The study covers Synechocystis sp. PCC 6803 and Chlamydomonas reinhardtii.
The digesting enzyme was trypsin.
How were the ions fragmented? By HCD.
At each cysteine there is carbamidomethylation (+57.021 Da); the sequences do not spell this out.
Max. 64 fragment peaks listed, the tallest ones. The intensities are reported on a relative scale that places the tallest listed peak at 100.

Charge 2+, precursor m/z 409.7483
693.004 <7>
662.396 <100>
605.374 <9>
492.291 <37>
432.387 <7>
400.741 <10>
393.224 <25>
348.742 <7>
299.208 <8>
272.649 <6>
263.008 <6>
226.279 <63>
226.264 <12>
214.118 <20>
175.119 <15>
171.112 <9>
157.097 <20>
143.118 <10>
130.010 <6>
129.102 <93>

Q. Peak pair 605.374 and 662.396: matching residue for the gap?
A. The separation is 57.022, consistent with glycine (G) at residue mass 57.021.

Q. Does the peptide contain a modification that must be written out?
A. No, none to report.

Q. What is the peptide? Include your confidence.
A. GVGLVAFR
Confidence in the match: confident

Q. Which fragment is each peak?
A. {"129.102": "a_2", "143.118": "int(GL-CO)", "157.097": "b_2", "171.112": "int(GL)", "175.119": "y_1", "214.118": "b_3", "393.224": "y_3", "400.741": "prec-H2O++", "492.291": "y_4", "605.374": "y_5", "662.396": "y_6"}

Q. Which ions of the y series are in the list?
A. y1, y3, y4, y5 and y6.

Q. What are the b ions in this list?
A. b2 and b3.

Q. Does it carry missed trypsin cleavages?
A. The peptide contains none.